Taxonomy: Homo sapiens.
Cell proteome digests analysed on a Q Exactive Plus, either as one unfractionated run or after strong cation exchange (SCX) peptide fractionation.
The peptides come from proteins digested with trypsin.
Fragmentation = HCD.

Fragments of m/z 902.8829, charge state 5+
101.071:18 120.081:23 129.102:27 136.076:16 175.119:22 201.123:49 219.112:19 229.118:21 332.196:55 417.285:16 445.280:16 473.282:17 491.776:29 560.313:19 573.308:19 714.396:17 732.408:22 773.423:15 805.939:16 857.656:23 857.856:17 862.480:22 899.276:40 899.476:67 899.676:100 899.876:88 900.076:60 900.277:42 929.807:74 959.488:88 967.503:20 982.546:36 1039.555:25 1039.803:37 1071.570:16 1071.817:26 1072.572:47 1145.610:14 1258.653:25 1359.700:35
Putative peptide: EVQTNDLKEVVNKLIPDSIGKDIEKAC(+57.02)QSIYPLHDVFVR
Assignment confidence: uncertain
Assigned peaks:
101.071 18 imm. Q
120.081 23 imm. F
129.102 27 none
136.076 16 imm. Y
175.119 22 y1+
201.123 49 a2+
219.112 19 none
229.118 21 b2+
332.196 55 none
417.285 16 none
445.280 16 none
473.282 17 none
491.776 29 y8++
560.313 19 none
573.308 19 y9++
714.396 17 none
732.408 22 none
773.423 15 none
805.939 16 b14++
857.656 23 none
857.856 17 none
862.480 22 b15++
899.276 40 precursor-H2O^5
899.476 67 precursor-NH3^5
899.676 100 precursor-NH3^5 iso1
899.876 88 precursor-NH3^5 iso2
900.076 60 precursor-NH3^5 iso3
900.277 42 none
929.807 74 y24+++
959.488 88 none
967.503 20 y25+++
982.546 36 y8+
1039.555 25 none
1039.803 37 none
1071.570 16 none
1071.817 26 none
1072.572 47 none
1145.610 14 y9+
1258.653 25 none
1359.700 35 none